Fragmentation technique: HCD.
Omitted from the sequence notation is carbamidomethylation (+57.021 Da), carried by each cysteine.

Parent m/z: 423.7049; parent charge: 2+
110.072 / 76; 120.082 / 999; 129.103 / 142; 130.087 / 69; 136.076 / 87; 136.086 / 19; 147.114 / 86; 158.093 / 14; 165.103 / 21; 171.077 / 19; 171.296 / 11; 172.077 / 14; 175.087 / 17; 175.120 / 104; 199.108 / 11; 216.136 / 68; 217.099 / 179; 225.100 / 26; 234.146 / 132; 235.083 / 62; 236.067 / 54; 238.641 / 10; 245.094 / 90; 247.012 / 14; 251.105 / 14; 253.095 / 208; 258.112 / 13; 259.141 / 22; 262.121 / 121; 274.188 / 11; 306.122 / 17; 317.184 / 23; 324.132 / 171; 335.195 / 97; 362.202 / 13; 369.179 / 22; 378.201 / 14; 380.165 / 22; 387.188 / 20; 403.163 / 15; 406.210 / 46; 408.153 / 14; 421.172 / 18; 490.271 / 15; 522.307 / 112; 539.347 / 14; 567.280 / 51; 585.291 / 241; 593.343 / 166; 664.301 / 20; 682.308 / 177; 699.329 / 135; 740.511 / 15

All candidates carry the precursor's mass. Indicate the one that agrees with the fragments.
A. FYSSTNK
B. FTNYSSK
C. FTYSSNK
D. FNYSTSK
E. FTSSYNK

Choice D, FNYSTSK. The b and y ions that match come to 3 for A, 3 for B, 2 for C, 6 for D and 2 for E.

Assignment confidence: 99%
Ions assigned:
* 120.082 = imm F
* 129.103 = y1-H2O
* 130.087 = y1-NH3
* 136.076 = imm Y
* 147.114 = y1
* 216.136 = y2-H2O
* 234.146 = y2
* 245.094 = b2-NH3
* 251.105 = int YS
* 262.121 = b2
* 317.184 = y3-H2O
* 335.195 = y3
* 408.153 = b3-NH3
* 567.280 = y5-H2O
* 585.291 = y5
* 682.308 = y6-NH3
* 699.329 = y6